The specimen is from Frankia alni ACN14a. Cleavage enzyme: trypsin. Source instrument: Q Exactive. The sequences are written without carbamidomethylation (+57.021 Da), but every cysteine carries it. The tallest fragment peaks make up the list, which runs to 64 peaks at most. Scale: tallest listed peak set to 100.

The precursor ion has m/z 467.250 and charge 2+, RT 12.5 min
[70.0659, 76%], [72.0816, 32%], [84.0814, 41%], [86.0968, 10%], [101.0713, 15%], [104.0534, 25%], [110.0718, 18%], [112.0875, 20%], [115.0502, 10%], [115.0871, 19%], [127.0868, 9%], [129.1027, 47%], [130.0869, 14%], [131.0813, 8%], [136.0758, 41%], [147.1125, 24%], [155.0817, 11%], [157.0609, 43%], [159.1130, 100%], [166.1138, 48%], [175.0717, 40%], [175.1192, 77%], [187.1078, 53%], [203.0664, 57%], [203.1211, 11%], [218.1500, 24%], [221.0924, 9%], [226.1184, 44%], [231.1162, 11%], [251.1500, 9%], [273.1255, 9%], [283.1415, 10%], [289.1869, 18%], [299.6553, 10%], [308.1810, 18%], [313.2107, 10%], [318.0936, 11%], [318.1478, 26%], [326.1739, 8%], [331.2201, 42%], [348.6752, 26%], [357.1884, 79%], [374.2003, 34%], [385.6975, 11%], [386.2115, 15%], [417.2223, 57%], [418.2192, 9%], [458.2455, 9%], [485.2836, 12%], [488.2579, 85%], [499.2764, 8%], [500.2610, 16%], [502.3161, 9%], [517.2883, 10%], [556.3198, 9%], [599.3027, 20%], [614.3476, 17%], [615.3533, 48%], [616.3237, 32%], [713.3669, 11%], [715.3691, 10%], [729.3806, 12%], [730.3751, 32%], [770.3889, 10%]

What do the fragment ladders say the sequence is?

The precursor m/z of 467.250 at charge 2+ translates to a neutral mass of 932.485 Da.

y ions in order from the C-terminus, measured from water plus a proton (19.018):
y1 175.1192: +156.1014 = R
y2 331.2201: +156.1009 = R
y 517.2883: +186.0682 = a gap that may be W, or A + D, or E + G (this step gives no order)
Intact peptide (MH+) less the final y ion: 416.20 = an unread stretch

b series, read from the N-terminus, starting from a proton (1.007):
b2 187.1078: +186.1005 = a gap that may be S + V (this step gives no order)
b3 318.1478: +131.0400 = M
b5 488.2579: +170.1101 = a gap that may be A + V, or G + L/I (this step gives no order)
From the last b ion to the whole peptide (MH+, less water): 427.22 = an unread stretch

From b 318.1478, y 517.2883 and the neutral mass: 99.06 = V
From b 488.2579, y 517.2883 and the neutral mass: 71.05 = A
From b 488.2579, y 331.2201 and the neutral mass: 115.02 = D

Sequence with mass gaps: {186.1005}MVADRR.

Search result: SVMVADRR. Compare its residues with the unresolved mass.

186.1005 = SV (calculated 186.100)
Total: 932.486 Da calculated, 932.485 Da from the precursor.

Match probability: 99%
Marked peaks:
mz,ion
72.08,immonium V
104.05,immonium M
112.09,immonium R-NH3
159.11,a(2)
175.12,y(1)
187.11,b(2)
313.21,y(2)-H2O
318.15,b(3)
331.22,y(2)
374.20,y(6)++
458.25,parent-H2O++
488.26,b(5)
499.28,y(4)-H2O
500.26,y(4)-NH3
517.29,y(4)
729.38,y(6)-H2O
730.38,y(6)-NH3